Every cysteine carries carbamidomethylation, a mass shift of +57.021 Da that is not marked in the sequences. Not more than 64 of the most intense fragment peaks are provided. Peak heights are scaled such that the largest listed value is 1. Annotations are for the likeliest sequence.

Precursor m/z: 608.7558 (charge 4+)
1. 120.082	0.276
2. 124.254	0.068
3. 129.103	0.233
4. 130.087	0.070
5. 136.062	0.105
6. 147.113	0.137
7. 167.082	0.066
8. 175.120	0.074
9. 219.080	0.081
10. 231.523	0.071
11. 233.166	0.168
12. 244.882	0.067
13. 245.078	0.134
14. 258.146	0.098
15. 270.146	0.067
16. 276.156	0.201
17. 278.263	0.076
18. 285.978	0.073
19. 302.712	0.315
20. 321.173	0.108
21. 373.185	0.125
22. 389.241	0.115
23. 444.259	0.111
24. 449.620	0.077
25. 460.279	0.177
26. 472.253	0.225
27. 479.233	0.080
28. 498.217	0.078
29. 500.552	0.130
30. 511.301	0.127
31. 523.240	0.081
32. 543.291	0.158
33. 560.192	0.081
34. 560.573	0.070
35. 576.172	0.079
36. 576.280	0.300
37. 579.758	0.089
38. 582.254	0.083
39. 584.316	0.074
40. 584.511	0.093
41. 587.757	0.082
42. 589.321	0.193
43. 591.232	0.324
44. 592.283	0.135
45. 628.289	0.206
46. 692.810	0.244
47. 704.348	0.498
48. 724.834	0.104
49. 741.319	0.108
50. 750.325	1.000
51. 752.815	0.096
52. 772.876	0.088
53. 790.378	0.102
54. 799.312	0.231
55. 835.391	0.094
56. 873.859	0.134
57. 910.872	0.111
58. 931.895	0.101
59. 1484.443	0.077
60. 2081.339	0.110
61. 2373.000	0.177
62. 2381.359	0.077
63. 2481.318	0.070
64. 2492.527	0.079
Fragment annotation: 750.33 b14-H3PO4(2+), 704.35 y6, 692.81 b13-H3PO4(2+), 129.10 y1-H2O, 799.31 b14(2+), 472.25 b4, 628.29 b12-H3PO4(2+), 276.16 y2, 589.32 y5, 460.28 y4, 543.29 b5, 147.11 y1, 245.08 internal ED, 373.19 b3, 389.24 y3, 444.26 a4, 931.90 y17-H3PO4(2+), 258.15 y2-H2O, 835.39 y7, 130.09 y1-NH3
Best hit: RESVAS[+79.9663]GDDRAEEDMDEAIEK
Estimated probability: 99%
Modifications: phosphorylation on S6
Molecular formula: C92H151N28O45PS
Calculated mass: 2430.9846 Da
Intensity explained: 47%
Protein match: Microtubule-associated protein 1B (MAP1B, P46821)
Residues: 990-1010
Neutral mass: 2430.994 Da

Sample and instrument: Sample origin: Homo sapiens. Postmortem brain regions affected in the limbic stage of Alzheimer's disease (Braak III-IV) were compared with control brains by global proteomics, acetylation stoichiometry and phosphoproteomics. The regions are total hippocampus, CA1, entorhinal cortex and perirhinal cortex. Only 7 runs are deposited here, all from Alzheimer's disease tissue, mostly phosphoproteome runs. Cryostat sections lysed in SDS/DTT, alkylated, ethanol precipitated; lysines chemically acetylated with NAS-d3 for global/acetylome, or Fe(III)-IMAC phosphopeptide enrichment; tryptic digestion; nanoLC C18 on Q Exactive HF-X, top20 or top15 DDA. Recorded for this sample: material: brain tissue, perirhinal cortex; clinical group: Alzheimer's disease (Braak stage III-IV); extract: Fe(III)-IMAC phosphopeptide enrichment. Protease: trypsin. Fragmentation type: HCD.